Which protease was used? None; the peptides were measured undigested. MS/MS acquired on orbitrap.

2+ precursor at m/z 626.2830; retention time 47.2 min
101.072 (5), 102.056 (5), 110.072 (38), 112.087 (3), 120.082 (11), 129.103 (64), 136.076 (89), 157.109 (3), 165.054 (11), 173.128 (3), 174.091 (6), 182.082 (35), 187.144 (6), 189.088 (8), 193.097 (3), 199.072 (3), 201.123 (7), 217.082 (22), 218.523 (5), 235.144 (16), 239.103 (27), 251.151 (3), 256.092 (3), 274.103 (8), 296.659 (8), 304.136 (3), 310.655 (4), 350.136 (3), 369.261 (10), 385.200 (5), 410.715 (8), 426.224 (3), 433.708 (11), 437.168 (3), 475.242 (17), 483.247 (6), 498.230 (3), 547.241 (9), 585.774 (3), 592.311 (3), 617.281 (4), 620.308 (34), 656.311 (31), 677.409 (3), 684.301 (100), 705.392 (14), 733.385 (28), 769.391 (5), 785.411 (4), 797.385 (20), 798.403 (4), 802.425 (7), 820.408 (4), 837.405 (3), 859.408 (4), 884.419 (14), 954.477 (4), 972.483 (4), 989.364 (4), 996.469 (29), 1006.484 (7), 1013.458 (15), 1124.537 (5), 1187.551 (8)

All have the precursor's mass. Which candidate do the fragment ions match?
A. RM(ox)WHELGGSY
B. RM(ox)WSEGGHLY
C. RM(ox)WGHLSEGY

RM(ox)WGHLSEGY, choice C. Ion matches (b and y): 1 for A, 1 for B and 7 for C.

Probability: 0.98
Fragment ions: immonium E (102.056), immonium H (110.072), immonium R-NH3 (112.087), immonium Y (136.076), LS-CO internal (173.128), y(1) (182.082), SE-CO internal (189.088), SE-H2O internal (199.072), LS internal (201.123), SE internal (217.082), y(2) (239.103), HL internal (251.151), SEG-H2O internal (256.092), SEG internal (274.103), y(3)-H2O (350.136), b(3)-CH4SO (426.224), b(7)-H2O(2+) (433.708), y(4)-H2O (437.168), b(4)-CH4SO (483.247), b(8)-H2O(2+) (498.230), b(4) (547.241), precursor-H2O(2+) (617.281), a(5) (656.311), b(5) (684.301), b(6)-CH4SO (733.385), a(6) (769.391), b(6) (797.385), b(7) (884.419), b(9)-CH4SO (1006.484), b(8) (1013.458)